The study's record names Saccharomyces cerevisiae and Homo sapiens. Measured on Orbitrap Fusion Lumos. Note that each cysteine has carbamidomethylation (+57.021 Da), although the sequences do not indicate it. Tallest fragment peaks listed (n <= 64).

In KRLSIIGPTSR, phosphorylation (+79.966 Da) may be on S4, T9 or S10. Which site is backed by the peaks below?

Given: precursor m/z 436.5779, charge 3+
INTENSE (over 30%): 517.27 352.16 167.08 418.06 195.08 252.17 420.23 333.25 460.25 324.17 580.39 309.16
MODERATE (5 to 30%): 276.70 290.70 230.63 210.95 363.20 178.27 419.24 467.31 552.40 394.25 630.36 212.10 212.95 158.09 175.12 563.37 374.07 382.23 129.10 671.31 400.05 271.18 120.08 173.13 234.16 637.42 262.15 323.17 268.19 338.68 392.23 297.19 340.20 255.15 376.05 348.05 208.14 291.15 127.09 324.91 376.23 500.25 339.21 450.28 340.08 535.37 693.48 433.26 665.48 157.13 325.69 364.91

Site assignment: S4 (KRLS(ph)IIGPTSR). Ion evidence (y4(2+) at 230.63, y4 at 460.25 and y5 at 517.27) fits S4, not T9. The ions y4(2+) at 230.63, y4 at 460.25 and y5 at 517.27 fit S4 and not S10.

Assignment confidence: 0.99
Peak labels:
- y1, 175.12
- y2, 262.15
- y3, 363.20
- y4, 460.25
- y4(2+), 230.63
- y5, 517.27
- y6, 630.36
- y1-17, 158.09
- y5-17, 500.25
- b4-98, 467.31
- b4-98(2+), 234.16
- b5-98, 580.39
- b5-98(2+), 290.70
- b6-98, 693.48